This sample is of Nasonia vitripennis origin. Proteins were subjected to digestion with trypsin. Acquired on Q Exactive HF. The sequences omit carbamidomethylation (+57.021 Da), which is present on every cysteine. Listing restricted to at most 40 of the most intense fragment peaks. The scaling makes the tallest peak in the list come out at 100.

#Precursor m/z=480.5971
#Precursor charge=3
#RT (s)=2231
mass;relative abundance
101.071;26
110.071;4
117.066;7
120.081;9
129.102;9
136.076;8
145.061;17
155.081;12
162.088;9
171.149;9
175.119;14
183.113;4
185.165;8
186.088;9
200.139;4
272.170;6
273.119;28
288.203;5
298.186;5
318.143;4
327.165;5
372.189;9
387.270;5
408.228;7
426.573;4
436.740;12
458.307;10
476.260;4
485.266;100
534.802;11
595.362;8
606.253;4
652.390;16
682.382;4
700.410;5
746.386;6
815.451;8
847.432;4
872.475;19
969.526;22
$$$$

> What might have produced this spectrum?
1) SGQVVPGYGHAVLR	99%

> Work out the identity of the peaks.
y9++ (485.266); b3 (273.119); Imm-Q (101.071); y9 (969.526); y8 (872.475); b2 (145.061); y6 (652.390); y1 (175.119); PG internal (155.081); y8++ (436.740); y10++ (534.802); y4 (458.307); GQ internal (186.088); b4 (372.189); y5 (595.362); y7 (815.451); Imm-Y (136.076); a2 (117.066); y7++ (408.228); y5++ (298.186); y2 (288.203); y3 (387.270); PGY internal (318.143); Imm-H (110.071)

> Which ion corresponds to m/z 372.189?
Ion b4 is the peak at m/z 372.189: the first 4 residues (SGQV), charge 1+.